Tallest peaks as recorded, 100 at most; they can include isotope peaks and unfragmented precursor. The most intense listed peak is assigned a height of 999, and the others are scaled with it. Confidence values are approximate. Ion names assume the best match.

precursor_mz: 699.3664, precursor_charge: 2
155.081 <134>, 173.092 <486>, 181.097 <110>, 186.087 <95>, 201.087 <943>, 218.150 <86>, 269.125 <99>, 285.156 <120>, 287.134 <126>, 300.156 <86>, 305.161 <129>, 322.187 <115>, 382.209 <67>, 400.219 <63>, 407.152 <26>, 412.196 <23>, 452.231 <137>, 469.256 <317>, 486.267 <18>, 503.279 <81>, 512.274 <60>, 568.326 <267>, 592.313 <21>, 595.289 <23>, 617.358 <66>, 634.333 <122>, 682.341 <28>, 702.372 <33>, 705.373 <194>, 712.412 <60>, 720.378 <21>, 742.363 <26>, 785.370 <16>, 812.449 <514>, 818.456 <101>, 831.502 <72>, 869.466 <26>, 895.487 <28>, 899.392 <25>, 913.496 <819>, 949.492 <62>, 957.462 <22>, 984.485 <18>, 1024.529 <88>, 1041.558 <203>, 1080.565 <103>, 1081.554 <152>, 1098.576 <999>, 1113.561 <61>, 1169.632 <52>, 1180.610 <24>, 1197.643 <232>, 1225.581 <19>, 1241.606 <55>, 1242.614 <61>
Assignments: a2 (173.092); internal GQ (186.087); b2 (201.087); internal GQT-H2O (269.125); internal VGQ (285.156); internal GQT (287.134); b3 (300.156); y2-NH3 (305.161); y2 (322.187); internal GQTI (400.219); y3-NH3 (452.231); y3 (469.256); y8-H2O++ (512.274); y4 (568.326); b7-NH3 (682.341); y6 (812.449); y7-H2O (895.487); y7 (913.496); y8-NH3 (1024.529); y8 (1041.558); y9-H2O (1080.565); y9-NH3 (1081.554); y9 (1098.576); y10-NH3 (1180.610); y10 (1197.643)
Sequences that fit:
- AEVGQTIMVFFR, secure, 99%
Modifications: none; Molecular formula: C64H100N16O17S; Calculated monoisotopic mass: 1396.7173 Da; Error: +0.7 ppm; Explained intensity: 79%; Protein match: ferroxidase (f5, A0A1S3NXF1); Residues: 1473-1484; Taxon: Salmo salar; Neutral mass: 1396.718 Da; Residues the ladder does not order: A1-E2, I7-M8, F11-R12

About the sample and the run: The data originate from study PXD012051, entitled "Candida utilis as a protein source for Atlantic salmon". Source species: Salmo salar. The sample: material: blood plasma. The peptides result from digestion with trypsin. Mass spectrometer: Q Exactive.